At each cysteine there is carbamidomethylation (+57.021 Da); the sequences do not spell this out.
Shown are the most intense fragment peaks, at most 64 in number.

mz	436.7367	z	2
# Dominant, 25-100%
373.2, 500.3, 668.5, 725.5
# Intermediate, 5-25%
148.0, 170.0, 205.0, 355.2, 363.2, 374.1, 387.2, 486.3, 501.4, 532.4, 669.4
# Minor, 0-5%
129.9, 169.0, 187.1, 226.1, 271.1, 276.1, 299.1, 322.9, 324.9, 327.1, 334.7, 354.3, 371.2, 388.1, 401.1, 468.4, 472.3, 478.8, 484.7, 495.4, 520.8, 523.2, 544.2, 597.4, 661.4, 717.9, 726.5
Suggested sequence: RMVLPAGE
Chance of being right: 0.99
Could also be: nothing close
Monoisotopic mass: 871.4586 Da; Error: +0.3 ppm; Explained intensity: 87%; Bonds covered: 4 of 7; Source protein: Large ribosomal subunit protein eL6 (rpl6, P79071); Measured neutral mass: 871.459 Da; Order not shown by the fragments: R1-V3, P5-A6
Fragment ions: 148.0 [y1] | 187.1 [y2-H2O] | 205.0 [y2] | 334.7 [b6²⁺] | 355.2 [y4-H2O] | 363.2 [b7²⁺] | 373.2 [y4] | 374.1 [y4+i] | 387.2 [b3] | 388.1 [b3+i] | 486.3 [y5] | 500.3 [b4] | 501.4 [b4+i] | 668.5 [b6] | 669.4 [b6+i] | 725.5 [b7] | 726.5 [b7+i]

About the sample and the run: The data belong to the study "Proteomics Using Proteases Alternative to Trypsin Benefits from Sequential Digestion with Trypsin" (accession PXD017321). The analysed material came from Schizosaccharomyces pombe OY26. The sample: strain: oy26; material: whole cell lysate; extract: in-gel digest with GluC. Proteolysis: Glu-C. The instrument in this experiment was LTQ Orbitrap Elite; ions were fragmented by CID. Low-resolution MS/MS; allow 0.5 m/z on fragment masses.